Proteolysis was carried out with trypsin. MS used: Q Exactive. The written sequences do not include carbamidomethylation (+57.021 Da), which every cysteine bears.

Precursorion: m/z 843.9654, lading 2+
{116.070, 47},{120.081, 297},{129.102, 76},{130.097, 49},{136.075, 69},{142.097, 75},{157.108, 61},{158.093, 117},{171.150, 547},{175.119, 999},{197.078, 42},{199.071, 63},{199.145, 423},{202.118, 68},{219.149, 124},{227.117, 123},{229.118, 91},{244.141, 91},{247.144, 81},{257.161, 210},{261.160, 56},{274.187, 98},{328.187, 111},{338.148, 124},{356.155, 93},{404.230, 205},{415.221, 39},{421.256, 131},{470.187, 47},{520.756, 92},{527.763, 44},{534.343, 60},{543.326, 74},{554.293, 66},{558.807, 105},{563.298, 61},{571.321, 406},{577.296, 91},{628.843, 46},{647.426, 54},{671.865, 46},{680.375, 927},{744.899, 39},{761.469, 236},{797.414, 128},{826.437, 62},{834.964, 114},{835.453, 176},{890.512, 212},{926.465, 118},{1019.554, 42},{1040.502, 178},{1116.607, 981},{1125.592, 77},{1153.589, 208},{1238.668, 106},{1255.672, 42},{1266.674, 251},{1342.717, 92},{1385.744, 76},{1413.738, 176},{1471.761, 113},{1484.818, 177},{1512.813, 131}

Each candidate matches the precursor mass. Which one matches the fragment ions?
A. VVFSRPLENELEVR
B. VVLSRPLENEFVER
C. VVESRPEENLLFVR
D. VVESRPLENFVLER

Select C (VVESRPEENLLFVR). Series b and y, matched ions: 6 for A, 4 for B, 25 for C and 11 for D.

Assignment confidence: very high, 99%
Fragment annotation: 175.119 [y1], 1116.607 [y9], 680.375 [y11^2], 171.150 [a2], 199.145 [b2], 571.321 [b5], 120.081 [immonium F], 1266.674 [b11], 761.469 [y6], 890.512 [y7], 257.161 [y2-17], 1153.589 [b10], 404.230 [y3-17], 1040.502 [b9], 1484.818 [a13], 835.453 [precursor-17^2], 1413.738 [b12], 1512.813 [b13], 421.256 [y3], 797.414 [b7], 219.149 [internal-FV-28], 926.465 [b8], 158.093 [y1-17], 834.964 [precursor-18^2], 1471.761 [y12-17], 328.187 [b3], 558.807 [y9^2], 274.187 [y2], 1342.717 [y11-17], 520.756 [b9^2], 577.296 [b10^2], 229.118 [internal-VE], 244.141 [internal-SR], 247.144 [internal-FV], 1125.592 [a10], 1385.744 [a12], 543.326 [a5], 554.293 [b5-17], 157.108 [y1-18], 534.343 [y4], 261.160 [internal-LF], 647.426 [y5], 470.187 [internal-PEEN], 671.865 [y11-17^2], 1019.554 [y8], 1255.672 [y10-17], 744.899 [y12^2], 415.221 [b4]